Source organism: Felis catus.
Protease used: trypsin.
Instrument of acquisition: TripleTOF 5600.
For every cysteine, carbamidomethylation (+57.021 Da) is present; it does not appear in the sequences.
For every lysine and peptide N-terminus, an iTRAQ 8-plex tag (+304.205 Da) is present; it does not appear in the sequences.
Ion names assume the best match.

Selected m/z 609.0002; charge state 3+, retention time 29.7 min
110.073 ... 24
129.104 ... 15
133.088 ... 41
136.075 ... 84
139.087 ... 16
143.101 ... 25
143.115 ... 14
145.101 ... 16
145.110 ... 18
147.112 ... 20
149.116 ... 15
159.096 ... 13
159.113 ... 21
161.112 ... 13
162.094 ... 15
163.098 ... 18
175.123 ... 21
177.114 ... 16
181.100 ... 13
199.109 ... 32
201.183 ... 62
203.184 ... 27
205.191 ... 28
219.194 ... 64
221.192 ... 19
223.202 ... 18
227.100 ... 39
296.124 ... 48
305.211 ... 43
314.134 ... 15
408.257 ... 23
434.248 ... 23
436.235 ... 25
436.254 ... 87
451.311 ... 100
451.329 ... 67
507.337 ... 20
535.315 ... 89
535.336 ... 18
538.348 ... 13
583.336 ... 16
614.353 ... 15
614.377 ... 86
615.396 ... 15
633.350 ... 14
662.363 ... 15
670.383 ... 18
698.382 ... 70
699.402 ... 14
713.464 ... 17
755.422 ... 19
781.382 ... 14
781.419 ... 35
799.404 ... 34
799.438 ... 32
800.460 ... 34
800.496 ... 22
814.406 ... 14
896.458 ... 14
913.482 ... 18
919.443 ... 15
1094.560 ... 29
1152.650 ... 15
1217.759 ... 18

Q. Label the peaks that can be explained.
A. 451.31 (y1) | 614.38 (y2) | 713.46 (y3) | 800.50 (y4) | 436.25 (b1) | 535.32 (b2) | 698.38 (b3) | 799.44 (b4) | 781.42 (b4-H2O) | 1094.56 (b7-H2O) | 408.26 (a1) | 670.38 (a3) | 296.12 (internal PES-H2O) | 314.13 (internal PES) | 136.08 (Imm-Y) | 305.21 (intact tag)

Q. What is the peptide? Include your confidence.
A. MVYTPESVYK
Confidence in the match: 0.99
Other possibilities: nothing close

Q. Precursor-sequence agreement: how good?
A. Taking 609.0057 as the calculated m/z, the error equals -9.0 ppm.